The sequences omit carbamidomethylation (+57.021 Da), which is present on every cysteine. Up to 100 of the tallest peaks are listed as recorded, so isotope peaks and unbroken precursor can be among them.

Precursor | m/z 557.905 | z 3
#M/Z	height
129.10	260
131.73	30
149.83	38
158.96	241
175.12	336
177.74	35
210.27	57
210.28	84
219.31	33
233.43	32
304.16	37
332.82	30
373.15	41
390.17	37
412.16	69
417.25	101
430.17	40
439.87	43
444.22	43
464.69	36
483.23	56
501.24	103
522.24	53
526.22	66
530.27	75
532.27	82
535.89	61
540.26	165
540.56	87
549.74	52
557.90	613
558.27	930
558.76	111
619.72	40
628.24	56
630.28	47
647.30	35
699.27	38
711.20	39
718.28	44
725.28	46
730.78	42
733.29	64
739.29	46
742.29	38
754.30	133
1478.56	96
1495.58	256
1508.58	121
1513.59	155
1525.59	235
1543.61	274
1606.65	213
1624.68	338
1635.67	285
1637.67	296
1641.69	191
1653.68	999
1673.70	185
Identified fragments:
m/z 175.12: y1
m/z 304.16: y2
m/z 417.25: y3
m/z 532.27: y4
m/z 464.69: y7(2+)
m/z 1543.61: y16
m/z 444.22: b6
m/z 501.24: b7
m/z 628.24: b14(2+)
m/z 1525.59: y16-18
m/z 483.23: b7-18
m/z 540.26: b8-18
m/z 619.72: b14-17(2+)
m/z 557.90: prec(3+)
Likeliest peptide: KGGSGGGGGESRDDIER with a calcium ion in place of two protons (+37.947 Da); the site is not settled
Confidence: probable
Lower-ranked matches: n/a
Measured neutral mass: 1670.693 Da

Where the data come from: Organism: Nitrososphaera viennensis EN76. The sample: strain: EN76; material: membrane fraction; medium: freshwater medium with ammonium chloride and pyruvate; setting: continuous bioreactor culture; extract: n-dodecyl-beta-D-maltoside solubilised membrane proteins, gel bands. Peptides were generated by digestion with trypsin. For these measurements the instrument was Q Exactive HF. Where isotope peaks gave a fragment's charge, it was converted to its singly charged m/z.